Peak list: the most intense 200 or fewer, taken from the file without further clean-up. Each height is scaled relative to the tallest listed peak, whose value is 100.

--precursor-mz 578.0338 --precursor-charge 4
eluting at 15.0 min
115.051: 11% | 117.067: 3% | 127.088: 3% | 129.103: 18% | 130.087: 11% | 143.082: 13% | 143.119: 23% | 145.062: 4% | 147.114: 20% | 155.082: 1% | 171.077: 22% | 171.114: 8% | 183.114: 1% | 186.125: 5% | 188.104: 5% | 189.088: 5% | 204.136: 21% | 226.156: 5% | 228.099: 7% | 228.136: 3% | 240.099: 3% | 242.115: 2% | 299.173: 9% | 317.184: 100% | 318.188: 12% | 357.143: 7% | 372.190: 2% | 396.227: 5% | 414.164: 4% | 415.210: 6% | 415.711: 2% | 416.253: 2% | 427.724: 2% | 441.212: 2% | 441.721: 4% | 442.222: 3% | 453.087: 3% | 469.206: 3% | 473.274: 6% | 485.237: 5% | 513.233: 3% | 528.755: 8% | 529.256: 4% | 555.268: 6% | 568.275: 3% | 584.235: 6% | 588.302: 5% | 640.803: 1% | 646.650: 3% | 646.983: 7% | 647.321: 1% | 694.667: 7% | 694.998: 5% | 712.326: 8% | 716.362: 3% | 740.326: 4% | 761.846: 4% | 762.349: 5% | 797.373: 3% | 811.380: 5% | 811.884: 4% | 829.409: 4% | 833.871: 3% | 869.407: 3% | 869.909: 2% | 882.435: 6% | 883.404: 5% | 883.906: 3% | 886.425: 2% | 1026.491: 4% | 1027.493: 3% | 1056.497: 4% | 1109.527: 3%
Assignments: 147.11 = y1, 204.14 = y2, 317.18 = y3, 416.25 = y4, 473.27 = y5, 588.30 = y6, 716.36 = y8, 829.41 = y9, 415.21 = y9²⁺, 886.43 = y10, 1056.50 = y12, 528.76 = y12²⁺, 646.65 = y21³⁺, 694.67 = y23³⁺, 115.05 = b2, 228.14 = b3, 372.19 = b5, 485.24 = b6, 129.10 = y1-H2O, 130.09 = y1-NH3, 186.13 = y2-H2O, 299.17 = y3-H2O, 869.41 = y10-NH3, 117.07 = internal GS-CO, 127.09 = internal GP-CO, 143.08 = internal P[Oxidation]G-CO, 143.12 = internal GL-CO, 145.06 = internal GS, 155.08 = internal GP, 171.08 = internal P[Oxidation]G, 171.11 = internal GL, 226.16 = internal PK, 228.10 = internal P[Oxidation]GG, 242.12 = internal P[Oxidation]GA, 357.14 = internal GEP[Oxidation]G, 396.23 = internal P[Oxidation]GPK, 414.16 = internal P[Oxidation]GADG, 469.21 = internal P[Oxidation]GGP[Oxidation]GA, 513.23 = internal P[Oxidation]GADGV, 568.28 = internal P[Oxidation]GPKGD, 318.19 = y3+i, 415.71 = y9²⁺+i, 529.26 = y12²⁺+i, 695.00 = y23³⁺+i
Putative peptide: GGLGSP[Oxidation]GPKGDKGEP[Oxidation]GGP[Oxidation]GADGVP[Oxidation]GK [medium]

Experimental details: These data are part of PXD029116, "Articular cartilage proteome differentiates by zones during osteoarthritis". Sample origin: Homo sapiens. Laser microdissection of cartilage zones, in situ trypsin digestion with RapiGest, label-free data-dependent LC-MS/MS on Q Exactive with Dionex Ultimate 3000 nanoLC. The digest was prepared with trypsin. Instrument = Q Exactive.